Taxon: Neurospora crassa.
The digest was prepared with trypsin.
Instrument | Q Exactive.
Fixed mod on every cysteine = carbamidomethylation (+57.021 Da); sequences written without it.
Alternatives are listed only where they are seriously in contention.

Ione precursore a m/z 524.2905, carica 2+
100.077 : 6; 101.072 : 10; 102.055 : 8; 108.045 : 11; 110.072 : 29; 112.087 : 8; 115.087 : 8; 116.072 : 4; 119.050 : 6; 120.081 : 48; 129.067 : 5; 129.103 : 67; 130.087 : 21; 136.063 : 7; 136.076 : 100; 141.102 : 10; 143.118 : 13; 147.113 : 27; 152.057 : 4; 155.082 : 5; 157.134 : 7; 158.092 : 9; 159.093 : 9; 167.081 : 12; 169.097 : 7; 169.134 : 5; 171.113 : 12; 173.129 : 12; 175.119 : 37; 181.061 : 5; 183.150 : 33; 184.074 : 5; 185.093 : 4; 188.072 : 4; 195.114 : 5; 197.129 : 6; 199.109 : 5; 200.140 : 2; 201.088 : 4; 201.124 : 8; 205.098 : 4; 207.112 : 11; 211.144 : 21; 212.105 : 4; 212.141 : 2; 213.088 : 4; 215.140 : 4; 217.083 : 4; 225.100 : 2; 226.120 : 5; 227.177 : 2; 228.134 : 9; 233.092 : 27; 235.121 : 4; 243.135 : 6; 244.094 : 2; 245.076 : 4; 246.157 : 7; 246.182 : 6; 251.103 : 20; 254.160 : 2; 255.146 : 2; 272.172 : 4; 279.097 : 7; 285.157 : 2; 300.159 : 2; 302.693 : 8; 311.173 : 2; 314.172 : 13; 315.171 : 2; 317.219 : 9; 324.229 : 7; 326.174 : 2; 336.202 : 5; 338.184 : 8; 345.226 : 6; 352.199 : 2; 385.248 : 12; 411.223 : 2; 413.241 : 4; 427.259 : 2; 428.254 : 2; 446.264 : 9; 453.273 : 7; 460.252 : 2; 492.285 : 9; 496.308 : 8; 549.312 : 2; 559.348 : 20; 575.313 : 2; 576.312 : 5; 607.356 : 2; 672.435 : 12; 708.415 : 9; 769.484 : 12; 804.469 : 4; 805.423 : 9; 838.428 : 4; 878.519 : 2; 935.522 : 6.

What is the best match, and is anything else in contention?
  YDPLLEAVK, probability 99%

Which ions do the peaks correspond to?
102.055 imm(E) | 129.103 y1-H2O | 130.087 y1-NH3 | 136.076 imm(Y) | 147.113 y1 | 246.182 y2 | 251.103 a2 | 279.097 b2 | 300.159 EAV internal | 314.172 LEA internal | 317.219 y3 | 324.229 PLL internal | 326.174 DPL internal | 385.248 y7(2+) | 413.241 LEAV internal | 427.259 LLEA internal | 428.254 y4-H2O | 446.264 y4 | 453.273 PLLE internal | 559.348 y5 | 672.435 y6 | 769.484 y7